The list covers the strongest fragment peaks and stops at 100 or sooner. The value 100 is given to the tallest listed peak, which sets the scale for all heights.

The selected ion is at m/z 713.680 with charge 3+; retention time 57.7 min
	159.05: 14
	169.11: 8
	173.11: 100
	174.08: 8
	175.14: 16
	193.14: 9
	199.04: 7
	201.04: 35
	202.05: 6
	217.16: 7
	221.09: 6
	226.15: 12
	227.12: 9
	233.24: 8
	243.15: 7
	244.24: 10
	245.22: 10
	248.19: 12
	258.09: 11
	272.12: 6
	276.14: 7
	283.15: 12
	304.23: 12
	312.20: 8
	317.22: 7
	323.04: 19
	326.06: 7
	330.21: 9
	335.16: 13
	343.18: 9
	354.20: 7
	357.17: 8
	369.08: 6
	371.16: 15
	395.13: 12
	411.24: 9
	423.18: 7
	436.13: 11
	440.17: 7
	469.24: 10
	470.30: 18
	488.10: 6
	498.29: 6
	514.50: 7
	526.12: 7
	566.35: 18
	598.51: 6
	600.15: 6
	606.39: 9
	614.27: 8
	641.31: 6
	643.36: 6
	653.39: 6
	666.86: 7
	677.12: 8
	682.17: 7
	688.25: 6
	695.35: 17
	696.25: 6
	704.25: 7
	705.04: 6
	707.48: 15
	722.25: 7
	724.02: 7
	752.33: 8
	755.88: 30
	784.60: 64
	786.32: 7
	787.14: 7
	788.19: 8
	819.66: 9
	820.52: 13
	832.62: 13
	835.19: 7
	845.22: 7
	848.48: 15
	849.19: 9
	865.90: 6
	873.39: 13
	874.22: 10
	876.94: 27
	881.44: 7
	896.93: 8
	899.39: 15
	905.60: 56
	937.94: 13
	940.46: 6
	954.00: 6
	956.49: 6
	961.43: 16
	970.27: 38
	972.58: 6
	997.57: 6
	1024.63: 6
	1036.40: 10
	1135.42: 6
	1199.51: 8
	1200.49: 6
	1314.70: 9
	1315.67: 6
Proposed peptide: SLEGGGAGPVDYHLLM[Oxidation]MFTK (confidence 0.85); or SLEGGGAGPVDYHLLMM[Oxidation]FTK (confidence 0.15)
Positional isomers that this scan does not fully resolve.
PTMs: oxidation on M16; Calculated monoisotopic mass: 2138.0176 Da; Explained intensity: 44%; Protein: Xyloside xylosyltransferase 1 (XXYLT1, Q8NBI6); Position in protein: 88-107; Observed mass: 2138.018 Da
Fragment matches for the first candidate:
248.19	y2
395.13	y3
526.12	y4
786.32	y6
899.39	y7
1036.40	y8
1199.51	y9
1314.70	y10
707.48	y11++
755.88	y12++
784.60	y13++
819.66	y14++
848.48	y15++
876.94	y16++
905.60	y17++
970.27	y18++
201.04	b2
330.21	b3
940.46	b11
873.39	b17++
881.44	y7-H2O
369.08	b4-H2O
173.11	a2
1200.49	y9 isotope
1315.67	y10 isotope

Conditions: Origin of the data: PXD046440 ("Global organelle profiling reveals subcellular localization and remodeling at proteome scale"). Species listed for the study: Homo sapiens and Human coronavirus OC43. Experimental condition: strain: HEK293; material: cells. Peptides were produced with trypsin as the protease. Mass spectrometer Orbitrap Fusion Lumos, fragmentation HCD. The fragment scans are low resolution (about ±0.5 m/z).